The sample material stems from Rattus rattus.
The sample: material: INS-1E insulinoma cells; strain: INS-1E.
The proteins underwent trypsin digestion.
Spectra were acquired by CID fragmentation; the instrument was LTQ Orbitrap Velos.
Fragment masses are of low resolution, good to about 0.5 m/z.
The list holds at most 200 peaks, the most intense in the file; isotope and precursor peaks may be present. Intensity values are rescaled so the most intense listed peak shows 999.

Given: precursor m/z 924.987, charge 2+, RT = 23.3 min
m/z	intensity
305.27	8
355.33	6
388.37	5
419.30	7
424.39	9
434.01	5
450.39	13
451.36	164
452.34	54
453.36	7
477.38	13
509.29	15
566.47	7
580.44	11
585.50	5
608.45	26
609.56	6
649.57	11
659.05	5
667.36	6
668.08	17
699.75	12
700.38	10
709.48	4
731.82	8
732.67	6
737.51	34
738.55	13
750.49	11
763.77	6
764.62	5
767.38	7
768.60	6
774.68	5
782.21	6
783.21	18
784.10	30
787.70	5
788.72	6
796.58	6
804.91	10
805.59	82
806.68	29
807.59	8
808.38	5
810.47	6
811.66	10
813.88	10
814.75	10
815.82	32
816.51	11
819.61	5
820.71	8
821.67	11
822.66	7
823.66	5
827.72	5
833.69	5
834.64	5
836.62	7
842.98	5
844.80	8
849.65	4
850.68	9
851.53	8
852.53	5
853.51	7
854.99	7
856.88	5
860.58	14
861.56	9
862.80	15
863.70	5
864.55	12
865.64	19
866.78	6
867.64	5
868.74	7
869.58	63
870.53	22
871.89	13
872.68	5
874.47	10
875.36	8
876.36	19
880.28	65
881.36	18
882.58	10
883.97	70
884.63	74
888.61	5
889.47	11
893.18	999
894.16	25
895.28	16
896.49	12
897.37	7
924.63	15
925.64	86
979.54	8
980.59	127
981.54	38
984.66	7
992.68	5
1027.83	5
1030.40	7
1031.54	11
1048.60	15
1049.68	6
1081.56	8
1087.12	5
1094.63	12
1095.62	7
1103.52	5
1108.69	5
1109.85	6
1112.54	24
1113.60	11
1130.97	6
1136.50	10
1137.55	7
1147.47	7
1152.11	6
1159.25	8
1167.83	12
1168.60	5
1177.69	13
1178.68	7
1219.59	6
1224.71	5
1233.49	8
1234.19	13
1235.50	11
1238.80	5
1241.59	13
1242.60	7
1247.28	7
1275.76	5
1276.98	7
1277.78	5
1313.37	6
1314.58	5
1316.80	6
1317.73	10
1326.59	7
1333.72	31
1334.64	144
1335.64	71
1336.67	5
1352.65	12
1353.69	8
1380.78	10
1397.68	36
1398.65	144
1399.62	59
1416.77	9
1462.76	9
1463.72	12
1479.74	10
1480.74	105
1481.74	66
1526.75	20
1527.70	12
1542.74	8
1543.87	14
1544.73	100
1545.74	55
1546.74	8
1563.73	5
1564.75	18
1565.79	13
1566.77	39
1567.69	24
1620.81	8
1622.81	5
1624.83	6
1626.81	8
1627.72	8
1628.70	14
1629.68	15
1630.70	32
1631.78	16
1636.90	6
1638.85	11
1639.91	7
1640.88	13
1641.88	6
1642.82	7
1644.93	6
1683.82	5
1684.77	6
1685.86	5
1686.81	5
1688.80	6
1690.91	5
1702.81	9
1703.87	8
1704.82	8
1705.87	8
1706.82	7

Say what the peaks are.
y1 = 451.36; y4 = 869.58; y6 = 1112.54; y9 = 1397.68; b1 = 452.34; b3 = 608.45; b4 = 737.51; b6 = 980.59; b9 = 1398.65; b1 isotope = 453.36; b3 isotope = 609.56; b4 isotope = 738.55; y4 isotope = 870.53; b6 isotope = 981.54; y6 isotope = 1113.60; b9 isotope = 1399.62

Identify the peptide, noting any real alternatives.
[+304.2054]-FGVEQDRM[+15.9949]DK[+304.2054]
Match probability: 99%
Other candidates: nothing close

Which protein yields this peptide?
Src substrate cortactin (Cttn, Q66HL2, Rattus norvegicus), residues 88 to 97 (other genes whose proteins hold it: 1).

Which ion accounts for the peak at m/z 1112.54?
The peak at m/z 1112.54 comes from y6, that is, the last 6 residues (QDRMDK), charge 1+.

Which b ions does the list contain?
b1, b3, b4, b6 and b9.